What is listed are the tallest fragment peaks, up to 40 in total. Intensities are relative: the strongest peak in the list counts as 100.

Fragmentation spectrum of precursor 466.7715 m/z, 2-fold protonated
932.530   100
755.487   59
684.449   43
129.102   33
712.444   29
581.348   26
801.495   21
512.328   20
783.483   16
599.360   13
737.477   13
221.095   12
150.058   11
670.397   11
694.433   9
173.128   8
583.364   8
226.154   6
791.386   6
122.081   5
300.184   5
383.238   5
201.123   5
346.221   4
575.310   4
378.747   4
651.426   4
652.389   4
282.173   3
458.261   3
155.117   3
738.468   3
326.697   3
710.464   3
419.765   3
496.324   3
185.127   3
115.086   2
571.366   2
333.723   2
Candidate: RAVGKSLAM (secure, 99%)
PTMs: none
Molecular formula: C39H73N13O11S
Precursor error: +1.2 ppm
Explained intensity: 68%
Backbone bonds with an ion: 4 of 8
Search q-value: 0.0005
Precursor neutral mass: 931.528 Da
Annotated peaks:
y1: 150.058
y2: 221.095
b6^2+: 300.184
b8-H2O^2+: 383.238
precursor-NH3^2+: 458.261
b5: 512.328
a6: 571.366
b6-H2O: 581.348
b6: 599.360
a7: 684.449
b7-H2O: 694.433
b7: 712.444
a8: 755.487
b8: 783.483
precursor: 932.530

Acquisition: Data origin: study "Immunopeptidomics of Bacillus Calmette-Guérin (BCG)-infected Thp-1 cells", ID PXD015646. The peptides under study were measured in the absence of a protease digestion step. Source instrument: Orbitrap Fusion Lumos.